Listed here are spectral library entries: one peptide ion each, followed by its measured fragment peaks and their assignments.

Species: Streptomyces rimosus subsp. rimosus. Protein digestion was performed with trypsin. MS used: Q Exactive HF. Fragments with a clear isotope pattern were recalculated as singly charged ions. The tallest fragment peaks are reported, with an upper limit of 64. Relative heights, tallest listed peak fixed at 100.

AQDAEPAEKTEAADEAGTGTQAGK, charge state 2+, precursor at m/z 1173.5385
1. m/z=183.077 relInt=3.3 label=b(2)-NH3
2. m/z=191.088 relInt=19.5
3. m/z=200.103 relInt=6.2 label=b(2)
4. m/z=201.083 relInt=2.3
5. m/z=204.133 relInt=3.8 label=y(2)
6. m/z=236.747 relInt=2.1
7. m/z=255.075 relInt=2.1
8. m/z=262.666 relInt=2.2
9. m/z=275.173 relInt=6.2 label=y(3)
10. m/z=298.141 relInt=7.0 label=internal AEP
11. m/z=315.131 relInt=12.4 label=b(3)
12. m/z=316.114 relInt=2.4 label=internal DAE
13. m/z=335.365 relInt=2.3
14. m/z=386.167 relInt=5.4 label=b(4)
15. m/z=386.211 relInt=2.3 label=y(4)-NH3
16. m/z=403.232 relInt=4.3 label=y(4)
17. m/z=426.234 relInt=4.3 label=internal PAEK
18. m/z=515.213 relInt=7.9 label=b(5)
19. m/z=519.135 relInt=2.4
20. m/z=561.304 relInt=6.0 label=y(6)
21. m/z=615.387 relInt=7.8
22. m/z=719.376 relInt=7.3 label=y(8)
23. m/z=790.410 relInt=6.3 label=y(9)
24. m/z=812.338 relInt=2.8 label=b(8)
25. m/z=919.448 relInt=7.3 label=y(10)
26. m/z=1016.466 relInt=3.1 label=y(21)++
27. m/z=1016.975 relInt=6.0 label=y(21)++ isotope
28. m/z=1055.550 relInt=3.2
29. m/z=1165.035 relInt=6.1 label=precursor-NH3++
30. m/z=1176.559 relInt=6.5 label=y(13)
31. m/z=1201.614 relInt=11.3
32. m/z=1306.580 relInt=3.2
33. m/z=1406.642 relInt=6.5 label=y(15)
34. m/z=1407.623 relInt=4.8
35. m/z=1427.618 relInt=3.6 label=b(14)
36. m/z=1534.735 relInt=7.9 label=y(16)
37. m/z=1628.701 relInt=3.9
38. m/z=1730.853 relInt=6.5
39. m/z=1731.832 relInt=3.0
40. m/z=1732.880 relInt=3.2
41. m/z=1772.726 relInt=3.9
42. m/z=1784.665 relInt=3.1
43. m/z=1813.886 relInt=7.9 label=y(19)-H2O
44. m/z=1831.855 relInt=24.5
45. m/z=1831.875 relInt=40.9 label=y(19)
46. m/z=2345.080 relInt=100.0
Conf.: 99%

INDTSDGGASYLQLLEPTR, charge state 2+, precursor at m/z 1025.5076
1. m/z=175.120 relInt=12.9 label=y(1)
2. m/z=183.113 relInt=5.5
3. m/z=189.088 relInt=2.9 label=internal TS
4. m/z=200.140 relInt=3.3 label=a(2)
5. m/z=211.108 relInt=5.5 label=b(2)-NH3
6. m/z=217.083 relInt=8.8 label=internal DT
7. m/z=228.135 relInt=21.2 label=b(2)
8. m/z=230.078 relInt=11.3 label=internal ND
9. m/z=286.103 relInt=5.1
10. m/z=313.115 relInt=5.5 label=internal NDT-H2O
11. m/z=326.136 relInt=4.2 label=b(3)-NH3
12. m/z=331.125 relInt=8.6 label=internal NDT
13. m/z=343.162 relInt=22.9 label=b(3)
14. m/z=356.192 relInt=5.7 label=y(3)-NH3
15. m/z=373.221 relInt=100.0 label=y(3)
16. m/z=399.189 relInt=4.0
17. m/z=400.145 relInt=4.4
18. m/z=401.131 relInt=3.2
19. m/z=426.201 relInt=4.7 label=b(4)-H2O
20. m/z=427.183 relInt=5.0 label=b(4)-NH3
21. m/z=444.211 relInt=8.4 label=b(4)
22. m/z=484.254 relInt=5.4 label=y(4)-H2O
23. m/z=502.264 relInt=57.0 label=y(4)
24. m/z=513.233 relInt=3.0 label=b(5)-H2O
25. m/z=515.171 relInt=5.7
26. m/z=533.188 relInt=5.7
27. m/z=615.348 relInt=36.3 label=y(5)
28. m/z=628.258 relInt=2.9 label=b(6)-H2O
29. m/z=646.269 relInt=3.4 label=b(6)
30. m/z=683.226 relInt=3.0
31. m/z=718.270 relInt=3.6
32. m/z=728.432 relInt=38.8 label=y(6)
33. m/z=742.295 relInt=3.6
34. m/z=754.368 relInt=3.8
35. m/z=831.352 relInt=3.6 label=b(9)
36. m/z=838.488 relInt=2.8 label=y(7)-H2O
37. m/z=839.469 relInt=5.1 label=y(7)-NH3
38. m/z=856.491 relInt=41.4 label=y(7)
39. m/z=865.423 relInt=2.8
40. m/z=969.576 relInt=43.2 label=y(8)
41. m/z=1016.475 relInt=4.8
42. m/z=1046.528 relInt=2.8
43. m/z=1063.429 relInt=4.6 label=b(11)-H2O
44. m/z=1069.485 relInt=7.5
45. m/z=1093.529 relInt=3.8
46. m/z=1115.546 relInt=3.3
47. m/z=1132.640 relInt=37.6 label=y(9)
48. m/z=1140.529 relInt=2.9
49. m/z=1219.672 relInt=84.2 label=y(10)
50. m/z=1290.709 relInt=34.5 label=y(11)
51. m/z=1322.606 relInt=2.8
52. m/z=1347.732 relInt=40.3 label=y(12)
53. m/z=1357.663 relInt=6.1
54. m/z=1404.751 relInt=84.5 label=y(13)
55. m/z=1406.674 relInt=3.7
56. m/z=1406.697 relInt=4.5
57. m/z=1519.779 relInt=56.7 label=y(14)
58. m/z=1588.792 relInt=3.2 label=y(15)-H2O
59. m/z=1606.811 relInt=67.4 label=y(15)
60. m/z=1689.850 relInt=3.0 label=y(16)-H2O
61. m/z=1707.860 relInt=24.4 label=y(16)
62. m/z=1822.889 relInt=23.2 label=y(17)
63. m/z=1947.904 relInt=4.9
64. m/z=1948.881 relInt=3.5
Conf.: 99%

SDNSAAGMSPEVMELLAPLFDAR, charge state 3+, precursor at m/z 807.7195
1. m/z=173.089 relInt=2.5
2. m/z=175.116 relInt=6.4
3. m/z=183.146 relInt=4.0
4. m/z=186.121 relInt=5.4
5. m/z=211.141 relInt=3.9
6. m/z=214.119 relInt=3.8
7. m/z=215.140 relInt=2.4
8. m/z=227.103 relInt=5.7 label=internal PE
9. m/z=243.131 relInt=3.1
10. m/z=246.157 relInt=29.2 label=y(2)
11. m/z=247.156 relInt=2.0
12. m/z=261.091 relInt=6.6 label=internal ME
13. m/z=272.159 relInt=3.5
14. m/z=313.188 relInt=2.7
15. m/z=314.135 relInt=3.2 label=internal SPE
16. m/z=317.110 relInt=2.4 label=b(3)
17. m/z=326.172 relInt=6.6 label=internal PEV
18. m/z=361.186 relInt=2.3 label=y(3)
19. m/z=374.173 relInt=2.3 label=internal MEL
20. m/z=386.131 relInt=2.5 label=b(4)-H2O
21. m/z=404.142 relInt=2.1 label=b(4)
22. m/z=412.147 relInt=2.1
23. m/z=413.201 relInt=3.3 label=internal SPEV
24. m/z=440.142 relInt=2.2
25. m/z=457.160 relInt=4.5
26. m/z=473.242 relInt=4.0 label=internal VMEL
27. m/z=475.175 relInt=2.8 label=b(5)
28. m/z=508.253 relInt=6.8 label=y(4)
29. m/z=511.183 relInt=2.1
30. m/z=528.206 relInt=2.6 label=b(6)-H2O
31. m/z=529.191 relInt=2.6 label=b(6)-NH3
32. m/z=546.214 relInt=3.5 label=b(6)
33. m/z=586.260 relInt=6.4
34. m/z=602.318 relInt=10.3
35. m/z=621.337 relInt=5.6 label=y(5)
36. m/z=673.288 relInt=9.6
37. m/z=699.344 relInt=2.2 label=internal PEVMEL
38. m/z=701.370 relInt=5.4 label=y(6)-NH3
39. m/z=716.271 relInt=2.6 label=b(8)-H2O
40. m/z=717.255 relInt=4.0 label=b(8)-NH3
41. m/z=718.390 relInt=100.0 label=y(6)
42. m/z=734.278 relInt=6.3 label=b(8)
43. m/z=789.428 relInt=59.3 label=y(7)
44. m/z=804.284 relInt=3.3 label=b(9)-NH3
45. m/z=821.313 relInt=5.5 label=b(9)
46. m/z=829.485 relInt=2.5
47. m/z=861.345 relInt=2.9
48. m/z=902.513 relInt=37.1 label=y(8)
49. m/z=976.479 relInt=5.1
50. m/z=1015.598 relInt=14.1 label=y(9)
51. m/z=1047.406 relInt=6.4 label=b(11)
52. m/z=1057.595 relInt=2.4
53. m/z=1128.457 relInt=5.5 label=b(12)-H2O
54. m/z=1144.641 relInt=10.7 label=y(10)
55. m/z=1146.464 relInt=5.5
56. m/z=1146.473 relInt=2.7 label=b(12)
57. m/z=1147.481 relInt=3.2 label=b(12) isotope
58. m/z=1171.574 relInt=4.5
59. m/z=1243.674 relInt=5.4
60. m/z=1275.686 relInt=8.8 label=y(11)
61. m/z=1342.751 relInt=2.1
62. m/z=1374.754 relInt=2.2 label=y(12)
63. m/z=1406.562 relInt=7.3 label=b(14)
64. m/z=1600.865 relInt=2.3
Conf.: 99%

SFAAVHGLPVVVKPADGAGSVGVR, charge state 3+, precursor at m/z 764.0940
1. m/z=159.090 relInt=4.2
2. m/z=169.098 relInt=4.7 label=internal PA
3. m/z=175.119 relInt=8.1 label=y(1)
4. m/z=182.081 relInt=5.2
5. m/z=186.088 relInt=9.4 label=internal GAG
6. m/z=197.129 relInt=3.7 label=internal PV
7. m/z=199.181 relInt=5.5
8. m/z=207.113 relInt=4.5 label=a(2)
9. m/z=228.171 relInt=5.4 label=internal VK
10. m/z=235.107 relInt=4.6 label=b(2)
11. m/z=285.156 relInt=8.0
12. m/z=296.195 relInt=5.8 label=internal PVV
13. m/z=306.146 relInt=8.3 label=b(3)
14. m/z=308.173 relInt=3.6 label=internal AVH
15. m/z=315.204 relInt=21.6
16. m/z=377.183 relInt=6.6 label=b(4)
17. m/z=391.197 relInt=5.9
18. m/z=398.241 relInt=6.8
19. m/z=413.203 relInt=3.6
20. m/z=416.250 relInt=4.8
21. m/z=476.281 relInt=3.9
22. m/z=487.326 relInt=4.5
23. m/z=504.285 relInt=6.9
24. m/z=569.246 relInt=4.8
25. m/z=613.310 relInt=6.5 label=b(6)
26. m/z=670.335 relInt=7.7 label=b(7)
27. m/z=702.390 relInt=21.9 label=y(8)
28. m/z=766.389 relInt=3.3
29. m/z=783.417 relInt=25.7 label=b(8)
30. m/z=817.418 relInt=14.9 label=y(9)
31. m/z=842.500 relInt=4.8
32. m/z=844.495 relInt=5.2
33. m/z=888.459 relInt=10.7 label=y(10)
34. m/z=914.399 relInt=6.2
35. m/z=957.577 relInt=4.9
36. m/z=967.499 relInt=3.9 label=y(11)-H2O
37. m/z=979.538 relInt=18.5 label=b(10)
38. m/z=985.509 relInt=100.0 label=y(11)
39. m/z=996.535 relInt=5.7
40. m/z=1005.523 relInt=24.1
41. m/z=1033.506 relInt=3.7
42. m/z=1042.609 relInt=4.9
43. m/z=1078.610 relInt=19.2 label=b(11)
44. m/z=1093.628 relInt=5.3
45. m/z=1110.563 relInt=6.9
46. m/z=1113.604 relInt=21.2 label=y(12)
47. m/z=1149.442 relInt=3.3
48. m/z=1157.611 relInt=11.2
49. m/z=1177.679 relInt=14.6 label=b(12)
50. m/z=1193.618 relInt=5.5
51. m/z=1211.628 relInt=3.7
52. m/z=1212.668 relInt=8.7 label=y(13)
53. m/z=1490.788 relInt=3.3
54. m/z=1507.845 relInt=9.7
55. m/z=1507.863 relInt=7.3 label=y(16)
56. m/z=1509.822 relInt=7.5
57. m/z=1520.800 relInt=3.5
58. m/z=1528.791 relInt=8.2
59. m/z=1677.964 relInt=6.9 label=y(18)
60. m/z=1815.022 relInt=14.9 label=y(19)
61. m/z=1877.954 relInt=3.7
62. m/z=1992.983 relInt=11.6
63. m/z=2064.017 relInt=17.5
64. m/z=2290.250 relInt=44.4
Conf.: 99%

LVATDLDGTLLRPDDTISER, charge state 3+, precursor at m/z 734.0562
1. m/z=155.082 relInt=1.8 label=internal AT-H2O
2. m/z=159.091 relInt=1.7
3. m/z=171.113 relInt=1.7 label=internal VA
4. m/z=173.093 relInt=1.9 label=internal AT
5. m/z=175.119 relInt=9.5 label=y(1)
6. m/z=185.165 relInt=30.2 label=a(2)
7. m/z=201.124 relInt=2.7 label=internal IS
8. m/z=213.160 relInt=17.5 label=b(2)
9. m/z=215.139 relInt=2.0 label=internal TL
10. m/z=217.081 relInt=1.5 label=internal TD
11. m/z=219.080 relInt=2.0
12. m/z=229.118 relInt=1.7 label=internal DL
13. m/z=243.134 relInt=1.7
14. m/z=244.166 relInt=2.0
15. m/z=245.096 relInt=1.4
16. m/z=270.109 relInt=5.1 label=internal ATD-H2O
17. m/z=284.197 relInt=3.1 label=b(3)
18. m/z=288.119 relInt=6.1 label=internal ATD
19. m/z=317.162 relInt=1.6
20. m/z=343.210 relInt=7.9
21. m/z=373.211 relInt=2.2
22. m/z=374.169 relInt=1.6 label=y(3)-NH3
23. m/z=401.204 relInt=2.6 label=internal ATDL
24. m/z=458.239 relInt=1.7
25. m/z=536.318 relInt=1.7
26. m/z=559.285 relInt=2.6
27. m/z=605.327 relInt=10.5 label=y(5)
28. m/z=711.413 relInt=2.5
29. m/z=715.374 relInt=9.1
30. m/z=720.354 relInt=6.6 label=y(6)
31. m/z=862.443 relInt=9.8
32. m/z=868.451 relInt=2.6
33. m/z=873.431 relInt=2.5
34. m/z=895.476 relInt=1.8
35. m/z=932.435 relInt=6.3 label=y(8)
36. m/z=951.490 relInt=4.9
37. m/z=952.495 relInt=12.1
38. m/z=972.493 relInt=1.5
39. m/z=988.436 relInt=1.7
40. m/z=990.501 relInt=7.9
41. m/z=1038.516 relInt=1.7
42. m/z=1056.564 relInt=1.6
43. m/z=1065.579 relInt=6.8
44. m/z=1096.562 relInt=1.7
45. m/z=1103.584 relInt=3.4
46. m/z=1135.518 relInt=2.0
47. m/z=1201.621 relInt=2.4 label=y(10)
48. m/z=1248.590 relInt=1.6
49. m/z=1268.646 relInt=3.1
50. m/z=1314.697 relInt=2.8 label=y(11)
51. m/z=1383.677 relInt=3.8
52. m/z=1454.756 relInt=2.0 label=y(13)-H2O
53. m/z=1472.772 relInt=43.6 label=y(13)
54. m/z=1587.802 relInt=17.8 label=y(14)
55. m/z=1700.884 relInt=24.6 label=y(15)
56. m/z=1798.894 relInt=1.6 label=y(16)-NH3
57. m/z=1815.910 relInt=21.5 label=y(16)
58. m/z=1898.957 relInt=2.5 label=y(17)-H2O
59. m/z=1916.960 relInt=30.3 label=y(17)
60. m/z=1925.952 relInt=3.0
61. m/z=1944.961 relInt=3.2
62. m/z=1969.985 relInt=11.6 label=y(18)-H2O
63. m/z=1987.996 relInt=100.0 label=y(18)
64. m/z=2087.060 relInt=7.2 label=y(19)
Conf.: 99%

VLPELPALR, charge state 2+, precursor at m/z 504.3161
1. m/z=70.066 relInt=63.4 label=immonium P
2. m/z=72.082 relInt=28.9 label=immonium V
3. m/z=74.061 relInt=5.4
4. m/z=84.045 relInt=8.1 label=immonium E-H2O
5. m/z=84.082 relInt=4.7
6. m/z=86.097 relInt=49.5 label=immonium L/I
7. m/z=87.056 relInt=3.0
8. m/z=88.040 relInt=2.8
9. m/z=97.040 relInt=4.0
10. m/z=101.072 relInt=8.8
11. m/z=102.056 relInt=6.3 label=immonium E
12. m/z=110.072 relInt=46.4
13. m/z=112.088 relInt=5.2 label=immonium R-NH3
14. m/z=115.087 relInt=5.2
15. m/z=116.071 relInt=2.7
16. m/z=120.081 relInt=100.0
17. m/z=129.103 relInt=6.0
18. m/z=136.076 relInt=18.3
19. m/z=143.119 relInt=2.9
20. m/z=147.113 relInt=2.9
21. m/z=154.590 relInt=2.7
22. m/z=155.082 relInt=2.9
23. m/z=158.093 relInt=4.4 label=y(1)-NH3
24. m/z=159.093 relInt=3.0
25. m/z=162.067 relInt=2.7
26. m/z=166.098 relInt=3.8
27. m/z=175.120 relInt=26.8 label=y(1)
28. m/z=181.098 relInt=3.2
29. m/z=183.150 relInt=3.2
30. m/z=185.165 relInt=14.3 label=a(2)
31. m/z=187.145 relInt=3.3
32. m/z=195.088 relInt=5.1
33. m/z=199.108 relInt=5.8
34. m/z=199.182 relInt=2.8
35. m/z=213.160 relInt=4.2 label=b(2)
36. m/z=217.135 relInt=3.9
37. m/z=222.657 relInt=3.7
38. m/z=226.119 relInt=3.7
39. m/z=227.103 relInt=12.6
40. m/z=239.115 relInt=16.9
41. m/z=245.131 relInt=2.7
42. m/z=251.152 relInt=2.6
43. m/z=275.115 relInt=7.6
44. m/z=288.205 relInt=3.3 label=y(2)
45. m/z=305.162 relInt=3.5
46. m/z=322.188 relInt=4.1
47. m/z=456.295 relInt=12.5 label=y(4)
48. m/z=465.225 relInt=3.9
49. m/z=483.236 relInt=5.6
50. m/z=485.255 relInt=6.6
51. m/z=569.383 relInt=9.5 label=y(5)
52. m/z=632.320 relInt=4.1
53. m/z=637.312 relInt=3.7
54. m/z=669.301 relInt=2.8
55. m/z=685.821 relInt=3.7
56. m/z=698.423 relInt=4.4 label=y(6)
57. m/z=759.357 relInt=2.6
58. m/z=795.476 relInt=9.4 label=y(7)
59. m/z=795.482 relInt=8.9
60. m/z=857.432 relInt=11.2
61. m/z=1006.557 relInt=36.7
62. m/z=1176.607 relInt=3.4
63. m/z=1256.595 relInt=4.6
64. m/z=1387.658 relInt=8.6
Conf.: 99%